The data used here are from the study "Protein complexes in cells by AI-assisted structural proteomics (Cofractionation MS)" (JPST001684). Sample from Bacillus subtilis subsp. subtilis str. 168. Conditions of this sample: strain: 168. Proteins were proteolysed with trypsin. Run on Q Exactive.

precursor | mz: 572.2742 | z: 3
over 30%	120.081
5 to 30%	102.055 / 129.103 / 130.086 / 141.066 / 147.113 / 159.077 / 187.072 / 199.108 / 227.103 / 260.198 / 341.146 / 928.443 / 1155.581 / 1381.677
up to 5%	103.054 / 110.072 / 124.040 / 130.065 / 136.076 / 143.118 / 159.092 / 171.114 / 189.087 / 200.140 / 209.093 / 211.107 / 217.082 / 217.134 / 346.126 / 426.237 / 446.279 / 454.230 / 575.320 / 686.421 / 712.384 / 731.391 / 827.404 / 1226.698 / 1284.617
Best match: GEFPENITDHEWLK (prob. 99%)
PTMs: none; Molecular formula: C78H111N19O25; Error: +0.5 ppm; Share of listed intensity explained: 81%; Backbone bonds with an ion: 10 of 13; From protein: 5-amino-6-(5-phospho-D-ribitylamino)uracil phosphatase YcsE (ycsE, P42962); Precursor neutral mass: 1713.801 Da
Matched peaks: 120.081 immonium F | 187.072 b2 | 159.077 a2 | 1381.677 y11 | 147.113 y1 | 199.108 PE-CO internal | 129.103 y1-H2O | 341.146 PEN internal | 227.103 PE internal | 130.086 y1-NH3 | 1155.581 y9 | 102.055 immonium E | 260.198 y2 | 446.279 y3 | 159.092 immonium W | 110.072 immonium H | 712.384 y5 | 1284.617 y10 | 217.082 TD internal | 827.404 y6 | 575.320 y4 | 454.230 PENI internal | 209.093 PE-H2O internal | 189.087 TD-CO internal